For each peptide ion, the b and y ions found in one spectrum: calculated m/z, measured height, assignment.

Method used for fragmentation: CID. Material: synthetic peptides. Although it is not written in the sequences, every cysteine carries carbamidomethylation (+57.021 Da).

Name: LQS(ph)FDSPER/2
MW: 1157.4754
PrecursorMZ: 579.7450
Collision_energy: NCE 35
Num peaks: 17
175.119 7 y1
242.150 57 b2
302.140 3 y5^2+
304.162 2 y2
401.214 75 y3
409.148 19 b3
459.174 7 y7^2+
488.246 100 y4
523.203 30 y8^2+
556.217 6 b4
603.273 56 y5
671.244 45 b5
750.342 48 y6
758.276 11 b6
855.328 1 b7
917.340 94 y7
984.371 5 b8

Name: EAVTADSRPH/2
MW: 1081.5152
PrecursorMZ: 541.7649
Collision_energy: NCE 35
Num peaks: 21
201.087 25 b2
253.130 18 y2
300.155 19 b3
306.148 3 y5^2+
341.667 3 y6^2+
392.191 40 y7^2+
401.203 5 b4
409.231 11 y3
441.725 66 y8^2+
464.230 81 b9^2+
472.240 10 b5
477.244 25 y9^2+
496.263 90 y4
587.267 22 b6
611.290 71 y5
674.299 1 b7
682.327 66 y6
783.374 100 y7
830.400 33 b8
882.443 11 y8
927.453 7 b9

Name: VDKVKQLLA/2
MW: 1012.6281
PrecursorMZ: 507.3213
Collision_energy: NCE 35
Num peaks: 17
203.139 6 y2
215.103 8 b2
343.198 7 b3
400.274 40 y7^2+
406.255 8 b7^2+
442.266 18 b4
444.282 5 y4
457.787 15 y8^2+
462.797 100 b8^2+
570.361 4 b5
572.377 16 y5
671.445 15 y6
698.420 5 b6
799.540 6 y7
811.504 14 b7
914.567 1 y8
924.588 1 b8

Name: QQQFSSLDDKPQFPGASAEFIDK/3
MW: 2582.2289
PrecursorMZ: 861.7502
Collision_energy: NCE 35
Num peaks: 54
257.124 4 b2
262.140 2 y2
326.171 1 y5^2+
375.224 3 y3
385.183 3 b3
405.206 1 y7^2+
440.724 1 y8^2+
469.235 1 y9^2+
517.761 55 y10^2+
522.292 13 y4
532.251 11 b4
589.278 13 b10^2+
591.295 12 y11^2+
619.283 5 b5
637.804 3 b11^2+
651.335 6 y5
655.325 6 y12^2+
701.833 12 b12^2+
703.851 37 y13^2+
706.315 3 b6
722.372 9 y6
767.899 56 y14^2+
775.368 10 b13^2+
809.404 13 y7
819.400 14 b7
823.894 2 b14^2+
825.412 83 y15^2+
852.405 37 b15^2+
880.441 9 y8
882.926 43 y16^2+
887.923 2 b16^2+
931.439 7 b17^2+
934.427 7 b8
937.463 15 y9
939.468 28 y17^2+
966.958 3 b18^2+
982.984 64 y18^2+
1026.500 100 y19^2+
1031.479 31 b19^2+
1034.515 100 y10
1049.453 6 b9
1100.034 49 y20^2+
1105.013 2 b20^2+
1161.556 8 b21^2+
1164.063 47 y21^2+
1177.548 3 b10
1181.584 16 y11
1219.069 5 b22^2+
1228.092 4 y22^2+
1274.601 1 b11
1309.642 3 y12
1406.695 14 y13
1534.790 3 y14
1549.728 2 b13

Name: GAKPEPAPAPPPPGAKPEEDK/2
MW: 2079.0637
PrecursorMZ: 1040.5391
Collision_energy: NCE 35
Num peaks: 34
483.256 8 b5
617.278 23 y5
631.325 6 y12^2+
651.346 9 b7
715.370 4 y14^2+
732.404 1 b16^2+
745.373 4 y6
799.415 21 y16^2+
816.410 1 y7
819.436 25 b9
845.452 6 b18^2+
863.936 1 y17^2+
873.431 2 y8
909.973 16 b19^2+
912.462 81 y18^2+
916.489 4 b10
967.486 100 b20^2+
970.484 6 y9
976.510 69 y19^2+
1013.541 4 b11
1067.537 12 y10
1110.594 3 b12
1164.589 10 y11
1207.647 4 b13
1261.642 55 y12
1264.668 1 b14
1332.679 2 y13
1335.706 9 b15
1429.732 25 y14
1463.801 39 b16
1500.769 2 y15
1597.822 29 y16
1689.896 2 b18
1823.917 7 y18

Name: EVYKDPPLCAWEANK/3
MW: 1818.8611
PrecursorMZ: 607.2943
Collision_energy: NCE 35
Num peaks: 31
229.118 7 b2
261.156 11 y2
324.161 15 y5^2+
332.193 15 y3
359.680 17 y6^2+
392.182 11 b3
415.208 2 b7^2+
439.695 73 y7^2+
461.235 35 y4
471.750 21 b8^2+
496.237 3 y8^2+
544.763 13 y9^2+
551.766 13 b9^2+
587.284 14 b10^2+
593.290 65 y10^2+
635.304 3 b5
647.315 78 y5
650.803 28 y11^2+
680.324 3 b11^2+
714.851 49 y12^2+
718.352 100 y6
732.356 3 b6
744.845 6 b12^2+
780.364 9 b13^2+
796.382 93 y13^2+
829.409 6 b7
837.385 18 b14^2+
845.917 4 y14^2+
878.383 71 y7
942.493 3 b8
991.467 5 y8

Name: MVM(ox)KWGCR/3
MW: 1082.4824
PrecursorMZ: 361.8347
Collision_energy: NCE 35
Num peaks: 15
175.119 4 y1
231.116 10 b2
289.629 2 y4^2+
335.150 17 y2
346.667 33 b5^2+
353.676 15 y5^2+
375.177 2 b6^2+
378.152 2 b3
392.171 6 y3
427.194 68 y6^2+
455.193 2 b7^2+
476.728 100 y7^2+
506.247 1 b4
578.250 4 y4
706.345 1 y5

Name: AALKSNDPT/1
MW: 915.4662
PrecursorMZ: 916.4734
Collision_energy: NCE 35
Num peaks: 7
384.261 3 b4
471.293 4 b5
585.336 5 b6
661.315 9 y6
700.362 100 b7
774.399 7 y7
797.415 3 b8

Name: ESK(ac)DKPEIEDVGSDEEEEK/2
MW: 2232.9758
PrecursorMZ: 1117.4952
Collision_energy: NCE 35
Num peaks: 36
387.187 7 b3
405.198 2 y3
502.214 3 b4
534.241 5 y4
630.309 2 b5
663.283 26 y5
727.362 2 b6
778.310 6 y6
802.844 2 y14^2+
856.405 5 b7
865.342 6 y7
866.892 45 y15^2+
915.400 2 b16^2+
922.364 44 y8
924.405 5 y16^2+
969.489 7 b8
1009.458 10 y17^2+
1021.432 80 y9
1044.442 4 b18^2+
1052.974 13 y18^2+
1098.531 8 b9
1136.459 24 y10
1213.558 32 b10
1265.502 21 y11
1312.627 14 b11
1369.648 3 b12
1378.586 15 y12
1456.680 2 b13
1507.628 3 y13
1571.707 16 b14
1604.681 100 y14
1700.750 3 b15
1732.776 9 y15
1829.792 2 b16
1847.803 2 y16
1958.835 5 b17

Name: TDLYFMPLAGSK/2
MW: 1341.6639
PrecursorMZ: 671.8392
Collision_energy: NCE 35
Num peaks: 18
217.082 3 b2
291.166 3 y3
330.166 21 b3
362.203 3 y4
475.287 6 y5
493.229 23 b4
563.802 16 y10^2+
572.340 47 y6
640.298 28 b5
703.381 57 y7
771.338 25 b6
850.449 100 y8
981.475 2 b8
1013.512 41 y9
1052.512 5 b9
1109.534 1 b10
1126.597 11 y10
1196.566 2 b11